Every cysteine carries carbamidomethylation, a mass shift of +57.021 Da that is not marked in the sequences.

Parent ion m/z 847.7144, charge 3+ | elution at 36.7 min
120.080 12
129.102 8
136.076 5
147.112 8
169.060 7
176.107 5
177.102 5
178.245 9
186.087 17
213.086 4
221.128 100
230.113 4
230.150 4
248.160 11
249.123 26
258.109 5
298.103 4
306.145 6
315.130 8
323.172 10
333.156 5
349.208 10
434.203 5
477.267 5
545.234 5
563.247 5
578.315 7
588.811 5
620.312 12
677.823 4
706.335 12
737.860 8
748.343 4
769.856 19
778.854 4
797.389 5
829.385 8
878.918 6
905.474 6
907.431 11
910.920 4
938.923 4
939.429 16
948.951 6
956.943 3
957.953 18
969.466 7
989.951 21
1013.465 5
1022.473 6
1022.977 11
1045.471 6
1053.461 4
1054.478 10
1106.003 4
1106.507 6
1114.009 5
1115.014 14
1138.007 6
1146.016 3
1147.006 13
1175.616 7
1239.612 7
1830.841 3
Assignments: a(2) at 221.13, b(2) at 249.12, y(16)++ at 989.95, y(12)-H2O++ at 769.86, y(16)-CH4SO++ at 957.95, internal GQ at 186.09, y(15)++ at 939.43, y(19)-CH4SO++ at 1115.01, y(19)++ at 1147.01, Imm-F at 120.08, y(10)++ at 620.31, y(2) at 248.16, y(15)-CH4SO++ at 907.43, y(17)-CH4SO++ 13C at 1022.98, y(3) at 349.21, y(17)++ at 1054.48, y(13)++ at 829.39, internal GQE at 315.13, y(1)-H2O at 129.10, y(1) at 147.11, y(10) at 1239.61, y(5) at 578.32, y(8) at 969.47, y(10)-CH4SO at 1175.62, b(3) at 306.15, y(17)-H2O++ at 1045.47, y(17)-CH4SO++ at 1022.47, y(8)-CH4SO at 905.47, y(14)-CH4SO++ at 878.92, y(19)-H2O++ at 1138.01, y(13)-CH4SO++ at 797.39, internal FGQ at 333.16, b(5) at 563.25, b(4) at 434.20, b(5)-H2O at 545.23, internal QE at 258.11, y(4) at 477.27, Imm-Y at 136.08, internal TQ at 230.11, y(2)-H2O at 230.15, y(11)++ at 677.82, y(14)++ at 910.92
Hits: {"TFGQETGYTW[Oxidation]DNRPM[Oxidation]FTQTTK": "70%"}
Observed mass: 2540.121 Da

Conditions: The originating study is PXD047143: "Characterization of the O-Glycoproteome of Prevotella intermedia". In terms of species, the sample is from Prevotella intermedia ATCC 25611 = DSM 20706. Recorded for this sample: strain: ATCC 25611. Protein digestion was performed with trypsin. Instrument of acquisition: Orbitrap Fusion Lumos.